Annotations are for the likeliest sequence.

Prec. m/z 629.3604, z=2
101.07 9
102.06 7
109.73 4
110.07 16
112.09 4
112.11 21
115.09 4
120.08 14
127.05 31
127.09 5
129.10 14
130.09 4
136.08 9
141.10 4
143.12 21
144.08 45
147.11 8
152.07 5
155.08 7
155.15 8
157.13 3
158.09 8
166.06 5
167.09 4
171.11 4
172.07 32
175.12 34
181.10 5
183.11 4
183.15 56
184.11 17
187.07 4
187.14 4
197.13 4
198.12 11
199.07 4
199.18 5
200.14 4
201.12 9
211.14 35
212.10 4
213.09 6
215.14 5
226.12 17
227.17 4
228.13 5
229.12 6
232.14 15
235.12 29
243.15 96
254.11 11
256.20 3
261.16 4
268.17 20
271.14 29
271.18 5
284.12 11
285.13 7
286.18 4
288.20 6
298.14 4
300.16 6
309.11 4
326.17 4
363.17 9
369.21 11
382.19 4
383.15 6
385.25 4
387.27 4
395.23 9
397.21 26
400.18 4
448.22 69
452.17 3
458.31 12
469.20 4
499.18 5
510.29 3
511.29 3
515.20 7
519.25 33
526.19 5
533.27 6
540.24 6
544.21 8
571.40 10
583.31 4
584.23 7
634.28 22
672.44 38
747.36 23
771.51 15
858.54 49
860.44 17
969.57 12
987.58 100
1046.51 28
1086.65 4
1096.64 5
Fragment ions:
- 175.12: y1
- 288.20: y2
- 387.27: y3
- 458.31: y4
- 571.40: y5
- 672.44: y6
- 771.51: y7
- 858.54: y8
- 987.58: y9
- 1086.65: y10
- 172.07: b1
- 271.14: b2
- 400.18: b3
- 158.09: y1-NH3
- 271.18: y2-NH3
- 969.57: y9-H2O
- 254.11: b2-NH3
- 383.15: b3-NH3
- 469.20: b4-H2O
- 144.08: a1
- 243.15: a2
- 268.17: TLA-H2O internal
- 286.18: TLA internal
- 385.25: VTLA internal
- 102.06: E immonium
- 112.09: R-NH3 immonium
Suggested sequence: (+57.02)-NVESVTLAVLR 80%
Measured neutral mass: 1256.706 Da

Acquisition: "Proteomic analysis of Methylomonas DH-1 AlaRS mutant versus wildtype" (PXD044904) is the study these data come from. Sample: Methylomonas sp. Experimental condition: strain: DH-1; material: cells; medium: nitrate mineral salts medium with 20% methane. The digestion used trypsin. Setup: Q Exactive Plus, HCD.